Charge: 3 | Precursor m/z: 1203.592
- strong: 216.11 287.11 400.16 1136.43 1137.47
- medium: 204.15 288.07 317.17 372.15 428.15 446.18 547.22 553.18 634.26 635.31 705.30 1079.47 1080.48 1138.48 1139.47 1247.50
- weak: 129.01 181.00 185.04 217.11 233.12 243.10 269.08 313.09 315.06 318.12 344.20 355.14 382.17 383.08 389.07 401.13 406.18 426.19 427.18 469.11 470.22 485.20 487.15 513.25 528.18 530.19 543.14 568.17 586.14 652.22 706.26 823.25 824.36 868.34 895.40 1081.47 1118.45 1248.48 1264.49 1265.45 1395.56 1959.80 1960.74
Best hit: SQALIDGAATAVYNKFPYTTTMQGPNYASTEIGK
ID confidence: strong, 90%
Calculated monoisotopic mass: 3607.7505 Da
Intensity explained: 64%
Protein: Phycocyanin, alpha subunit (Tery_5048, Q10UW8)
Location: 48-81
Protein's organism: Trichodesmium erythraeum
Neutral mass: 3607.754 Da
Order taken from the database: S1-Q2, D6-T21, P25-N26, G33-K34
Fragment annotation:
- 129.01: y1-18
- 204.15: y2
- 216.11: b2
- 269.08: b3-18
- 287.11: b3
- 317.17: y3
- 372.15: a4
- 382.17: b4-18
- 383.08: b4-17
- 400.16: b4
- 401.13: b4+i
- 428.15: y4-18
- 446.18: y4
- 485.20: a5
- 513.25: b5
- 530.19: y5-17
- 547.22: y5
- 634.26: y6
- 635.31: y6+i
- 705.30: y7
- 706.26: y7+i
- 868.34: y8
- 1079.47: y10
- 1118.45: y11-18
- 1136.43: y11
- 1137.47: y11+i
- 1264.49: y12
- 1265.45: y12+i
- 1395.56: y13

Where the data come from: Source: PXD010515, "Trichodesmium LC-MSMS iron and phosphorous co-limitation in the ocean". The sample was obtained from Trichodesmium erythraeum IMS101. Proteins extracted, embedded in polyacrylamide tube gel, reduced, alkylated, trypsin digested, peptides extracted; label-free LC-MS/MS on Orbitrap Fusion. Recorded for this sample: strain: IMS101. Digest: trypsin. Data were collected on Orbitrap Fusion. Fragments were measured at unit resolution, so match them within 0.5 m/z.